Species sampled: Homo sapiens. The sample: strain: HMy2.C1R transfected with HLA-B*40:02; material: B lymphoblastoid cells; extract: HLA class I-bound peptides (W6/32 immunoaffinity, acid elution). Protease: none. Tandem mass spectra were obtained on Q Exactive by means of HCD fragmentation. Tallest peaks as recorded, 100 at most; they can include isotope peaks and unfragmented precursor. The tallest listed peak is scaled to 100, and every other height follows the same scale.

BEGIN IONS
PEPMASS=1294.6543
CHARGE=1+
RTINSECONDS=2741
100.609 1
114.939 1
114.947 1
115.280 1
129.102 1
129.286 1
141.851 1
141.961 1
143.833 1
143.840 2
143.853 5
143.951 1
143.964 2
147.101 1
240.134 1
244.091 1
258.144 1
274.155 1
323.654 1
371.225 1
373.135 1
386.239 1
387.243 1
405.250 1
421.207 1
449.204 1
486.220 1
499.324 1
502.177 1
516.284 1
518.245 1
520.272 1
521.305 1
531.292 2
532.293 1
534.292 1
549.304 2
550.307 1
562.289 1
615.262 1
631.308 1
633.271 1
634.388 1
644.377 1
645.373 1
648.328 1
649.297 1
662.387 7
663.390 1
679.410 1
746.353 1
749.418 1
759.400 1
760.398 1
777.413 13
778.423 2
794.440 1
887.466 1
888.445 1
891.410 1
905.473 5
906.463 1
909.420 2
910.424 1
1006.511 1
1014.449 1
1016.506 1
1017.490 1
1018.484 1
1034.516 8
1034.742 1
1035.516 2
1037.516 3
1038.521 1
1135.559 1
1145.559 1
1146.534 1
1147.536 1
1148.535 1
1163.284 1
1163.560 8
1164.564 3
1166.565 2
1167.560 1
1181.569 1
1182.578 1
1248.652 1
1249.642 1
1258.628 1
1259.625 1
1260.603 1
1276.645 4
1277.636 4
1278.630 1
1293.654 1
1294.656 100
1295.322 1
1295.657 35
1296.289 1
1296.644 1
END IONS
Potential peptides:
- KEKYIDQEEL: 99%
Molecular formula: C57H91N13O21; Calculated mass: 1293.6452 Da; Precursor mass error: +1.4 ppm; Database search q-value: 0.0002; Precursor neutral mass: 1293.647 Da
Fragment matches: 244.09 internal DQ, 258.14 b2, 373.14 internal DQE, 386.24 b3, 387.24 b3 M+1, 405.25 internal KYI, 421.21 internal EKY, 486.22 internal IDQE, 502.18 internal DQEE, 518.25 y4, 521.31 a4, 534.29 internal EKYI, 549.30 b4, 550.31 b4 M+1, 615.26 y5-18, 633.27 y5, 634.39 a5, 644.38 b5-18, 662.39 b5, 663.39 b5 M+1, 746.35 y6, 749.42 a6, 759.40 b6-18, 760.40 b6-18 M+1, 777.41 b6, 887.47 b7-18, 888.45 b7-17, 891.41 y7-18, 905.47 b7, 909.42 y7, 910.42 y7 M+1, 1016.51 b8-18, 1017.49 b8-17, 1034.52 b8, 1035.52 b8 M+1, 1037.52 y8, 1038.52 y8 M+1, 1135.56 a9, 1146.53 b9-17, 1147.54 b9-17 M+1, 1163.56 b9, 1164.56 b9 M+1, 1166.57 y9, 1167.56 y9 M+1, 1276.65 parent-18, 1294.66 parent, 1295.66 parent M+1